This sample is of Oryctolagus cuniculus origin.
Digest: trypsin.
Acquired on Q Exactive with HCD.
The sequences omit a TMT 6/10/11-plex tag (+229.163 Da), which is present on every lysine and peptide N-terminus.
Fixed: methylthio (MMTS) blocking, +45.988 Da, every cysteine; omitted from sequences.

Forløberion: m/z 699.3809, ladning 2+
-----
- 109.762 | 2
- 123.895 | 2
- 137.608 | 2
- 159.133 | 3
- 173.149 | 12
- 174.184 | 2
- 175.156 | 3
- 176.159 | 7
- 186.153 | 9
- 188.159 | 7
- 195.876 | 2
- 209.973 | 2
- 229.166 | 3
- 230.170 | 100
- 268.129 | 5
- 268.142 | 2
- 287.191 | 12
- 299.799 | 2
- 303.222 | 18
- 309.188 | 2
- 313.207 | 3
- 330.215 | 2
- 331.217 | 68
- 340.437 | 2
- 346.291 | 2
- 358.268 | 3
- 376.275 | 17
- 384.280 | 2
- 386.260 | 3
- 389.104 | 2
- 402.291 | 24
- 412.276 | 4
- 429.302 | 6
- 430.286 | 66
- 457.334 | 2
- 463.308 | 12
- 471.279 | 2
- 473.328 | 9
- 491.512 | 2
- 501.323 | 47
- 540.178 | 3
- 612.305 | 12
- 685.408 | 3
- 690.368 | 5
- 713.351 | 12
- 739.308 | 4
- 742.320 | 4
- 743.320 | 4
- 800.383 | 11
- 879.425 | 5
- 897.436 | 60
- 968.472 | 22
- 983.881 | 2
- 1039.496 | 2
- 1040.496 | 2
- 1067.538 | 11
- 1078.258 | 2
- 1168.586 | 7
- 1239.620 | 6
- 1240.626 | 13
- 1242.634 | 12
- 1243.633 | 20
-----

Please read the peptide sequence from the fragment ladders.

Precursor (2+) at m/z 699.3809: neutral mass 1396.747 Da.

y series (read from the C-terminus; start 19.018, water plus a proton):
y1 376.275: +357.257 = K(+229.16)
y2 463.308: +87.033 = S
y3 612.305: +148.997 = C(+45.99)
y4 713.351: +101.046 = T
y5 800.383: +87.032 = S
y6 897.436: +97.053 = P
y7 968.472: +71.036 = A
y8 1067.538: +99.066 = V
Last y ion to whole peptide (MH+): 330.22 = T with the terminal +229.16

b-ion series, N-terminus onward, starting at 1.007 (a proton):
b1 331.217: +330.210 = T with the terminal +229.16
b2 430.286: +99.069 = V
b3 501.323: +71.037 = A
b5 685.408: +184.085 = possibly P + S (order not shown)

The peptide matched here is TVAPSTCSK; its mass is calculated as 1396.746 Da.

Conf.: 99%
Fragment annotation: 230.170 is tag ion, 303.222 is a1, 331.217 is b1, 376.275 is y1, 402.291 is a2, 412.276 is b2-H2O, 430.286 is b2, 463.308 is y2, 473.328 is a3, 501.323 is b3, 612.305 is y3, 685.408 is b5, 690.368 is parent-H2O^2, 713.351 is y4, 800.383 is y5, 879.425 is y6-H2O, 897.436 is y6, 968.472 is y7, 1067.538 is y8